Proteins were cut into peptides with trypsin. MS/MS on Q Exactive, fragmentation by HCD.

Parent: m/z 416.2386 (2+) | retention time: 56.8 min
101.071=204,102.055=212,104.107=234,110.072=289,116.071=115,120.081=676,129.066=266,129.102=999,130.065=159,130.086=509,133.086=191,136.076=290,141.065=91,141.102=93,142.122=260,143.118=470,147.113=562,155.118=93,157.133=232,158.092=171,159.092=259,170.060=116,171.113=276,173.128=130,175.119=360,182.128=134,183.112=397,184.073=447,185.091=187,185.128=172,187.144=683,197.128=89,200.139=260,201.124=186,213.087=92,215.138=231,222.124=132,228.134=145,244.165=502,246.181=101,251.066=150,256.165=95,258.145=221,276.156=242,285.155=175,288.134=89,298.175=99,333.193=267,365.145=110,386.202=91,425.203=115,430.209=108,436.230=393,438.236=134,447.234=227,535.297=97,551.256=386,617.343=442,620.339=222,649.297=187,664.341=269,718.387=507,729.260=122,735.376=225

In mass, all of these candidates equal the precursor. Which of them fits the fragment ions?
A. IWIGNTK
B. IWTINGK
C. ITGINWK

C
b and y ions matched: 2 for A, 2 for B and 6 for C.

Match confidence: firm
Marked peaks:
- 129.102: y1-H2O
- 130.086: y1-NH3
- 147.113: y1
- 159.092: W immonium
- 187.144: a2
- 197.128: b2-H2O
- 215.138: b2
- 244.165: a3
- 285.155: int. GIN
- 333.193: y2
- 386.202: int. TGIN
- 430.209: y3-NH3
- 447.234: y3
- 617.343: y5
- 718.387: y6